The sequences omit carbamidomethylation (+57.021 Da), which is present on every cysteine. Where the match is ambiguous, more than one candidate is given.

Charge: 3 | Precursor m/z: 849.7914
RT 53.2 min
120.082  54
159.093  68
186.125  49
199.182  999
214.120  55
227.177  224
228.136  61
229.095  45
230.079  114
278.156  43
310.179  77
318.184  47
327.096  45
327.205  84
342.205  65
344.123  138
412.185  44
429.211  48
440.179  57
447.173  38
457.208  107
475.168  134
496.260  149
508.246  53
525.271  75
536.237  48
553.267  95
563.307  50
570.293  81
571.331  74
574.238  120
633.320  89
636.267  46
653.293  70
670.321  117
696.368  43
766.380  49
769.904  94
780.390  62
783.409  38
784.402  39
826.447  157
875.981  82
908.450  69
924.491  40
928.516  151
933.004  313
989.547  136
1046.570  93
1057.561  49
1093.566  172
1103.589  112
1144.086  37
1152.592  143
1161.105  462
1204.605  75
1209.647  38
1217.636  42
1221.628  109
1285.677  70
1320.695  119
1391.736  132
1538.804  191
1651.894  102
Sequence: LIDNNINVIFAVQGKQFHWYK
Conf.: 0.99
PTMs: none | Molecular formula: C121H179N31O30 | Calculated monoisotopic mass: 2546.3434 Da | Precursor error: +3.5 ppm | Intensity explained: 78% | Protein match: Integrin beta-8 (ITGB8, P26012) | Protein positions: 332-352 | Order taken from the database: G14-K15, Y20-K21
Peak labels:
| m/z | ion |
|---|---|
| 120.082 | imm(F) |
| 159.093 | imm(W) |
| 186.125 | int(GK) |
| 199.182 | a2 |
| 214.120 | int(NV) |
| 227.177 | b2 |
| 228.136 | int(NI) |
| 229.095 | int(NN) |
| 230.079 | int(DN) |
| 310.179 | y2 |
| 318.184 | int(FAV) |
| 327.205 | int(INV) |
| 342.205 | b3 |
| 344.123 | int(DNN) |
| 457.208 | int(IDNN) |
| 496.260 | y3 |
| 553.267 | b5-17 |
| 570.293 | b5 |
| 633.320 | y4 |
| 696.368 | y11(2+) |
| 769.904 | y12(2+) |
| 780.390 | y5 |
| 826.447 | y13(2+) |
| 875.981 | y14(2+) |
| 908.450 | y6 |
| 924.491 | y15-17(2+) |
| 933.004 | y15(2+) |
| 989.547 | y16(2+) |
| 1046.570 | y17(2+) |
| 1093.566 | y8 |
| 1103.589 | y18(2+) |
| 1152.592 | y19-17(2+) |
| 1161.105 | y19(2+) |
| 1204.605 | y9-17 |
| 1217.636 | y20(2+) |
| 1221.628 | y9 |
| 1320.695 | y10 |
| 1391.736 | y11 |
| 1538.804 | y12 |
| 1651.894 | y13 |

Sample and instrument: The sample analysed here came from Homo sapiens. Proteolysis was carried out with trypsin. The method of fragmentation was HCD.